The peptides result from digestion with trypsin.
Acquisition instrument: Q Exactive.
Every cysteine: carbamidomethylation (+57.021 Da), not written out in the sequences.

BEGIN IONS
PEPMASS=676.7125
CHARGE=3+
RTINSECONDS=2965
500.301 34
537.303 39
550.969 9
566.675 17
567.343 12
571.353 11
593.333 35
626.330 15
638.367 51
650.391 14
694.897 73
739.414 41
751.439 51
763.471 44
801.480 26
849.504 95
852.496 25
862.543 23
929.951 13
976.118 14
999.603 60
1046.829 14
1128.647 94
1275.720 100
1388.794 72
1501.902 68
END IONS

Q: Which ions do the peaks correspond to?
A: 500.30: y8^2, 537.30: y4, 566.68: y14^3, 638.37: y10^2, 650.39: y5, 694.90: y11^2, 751.44: y12^2, 763.47: y6, 849.50: y14^2, 862.54: y7, 999.60: y8, 1128.65: y9, 1275.72: y10, 1388.79: y11, 1501.90: y12

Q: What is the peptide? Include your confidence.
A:
1) SENPVILFEHVLLYNLK	almost certain